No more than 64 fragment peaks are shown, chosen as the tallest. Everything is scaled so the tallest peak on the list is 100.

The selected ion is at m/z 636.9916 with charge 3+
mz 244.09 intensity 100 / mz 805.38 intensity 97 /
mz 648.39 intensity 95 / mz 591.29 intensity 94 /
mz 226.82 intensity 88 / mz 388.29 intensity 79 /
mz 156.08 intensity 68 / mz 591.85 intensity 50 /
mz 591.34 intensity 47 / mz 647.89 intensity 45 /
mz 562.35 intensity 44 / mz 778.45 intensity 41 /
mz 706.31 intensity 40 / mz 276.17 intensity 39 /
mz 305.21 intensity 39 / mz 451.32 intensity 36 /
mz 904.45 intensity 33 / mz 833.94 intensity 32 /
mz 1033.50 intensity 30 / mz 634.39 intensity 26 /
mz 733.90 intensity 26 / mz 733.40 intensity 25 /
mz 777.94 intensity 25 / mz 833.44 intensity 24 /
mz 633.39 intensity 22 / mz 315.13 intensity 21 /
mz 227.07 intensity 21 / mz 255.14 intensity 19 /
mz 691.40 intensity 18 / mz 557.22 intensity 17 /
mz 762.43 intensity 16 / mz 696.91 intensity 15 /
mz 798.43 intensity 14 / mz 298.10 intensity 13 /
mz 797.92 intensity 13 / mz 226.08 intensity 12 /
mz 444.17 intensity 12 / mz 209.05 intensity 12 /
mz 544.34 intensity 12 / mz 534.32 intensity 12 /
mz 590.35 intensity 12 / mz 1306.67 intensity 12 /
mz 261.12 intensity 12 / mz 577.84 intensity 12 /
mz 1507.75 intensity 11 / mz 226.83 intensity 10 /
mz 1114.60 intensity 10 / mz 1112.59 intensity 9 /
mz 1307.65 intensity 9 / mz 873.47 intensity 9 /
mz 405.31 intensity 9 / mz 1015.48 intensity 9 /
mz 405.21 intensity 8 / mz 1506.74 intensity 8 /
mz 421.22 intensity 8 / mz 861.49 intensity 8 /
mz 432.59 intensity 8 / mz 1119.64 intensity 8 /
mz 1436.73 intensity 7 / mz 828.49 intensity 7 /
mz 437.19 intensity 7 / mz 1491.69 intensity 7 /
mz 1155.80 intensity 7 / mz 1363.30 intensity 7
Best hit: DQAEK(+304.21)EVVDWETR - 0.99
Precursor error: -1.0 ppm; Backbone bonds with an ion: 10 of 12; Precursor neutral mass: 1907.953 Da
Matched peaks: b2-18 (226.08) | b2-17 (227.07) | b2 (244.09) | y2 (276.17) | b3-17 (298.10) | tag ion (305.21) | b3 (315.13) | y3 (405.21) | b4 (444.17) | y4 (591.29) | int(AEK(+304.21)) (633.39) | int(EK(+304.21)E) (691.40) | y5 (706.31) | y9(2+) (733.40) | y9(2+)+i (733.90) | int(AEK(+304.21)E) (762.43) | y10(2+) (797.92) | y10(2+)+i (798.43) | y6 (805.38) | y11(2+) (833.44) | y11(2+)+i (833.94) | y7 (904.45) | y8-18 (1015.48) | y8 (1033.50)

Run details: The enzyme used for digestion was trypsin. Data acquired on Orbitrap Fusion Lumos.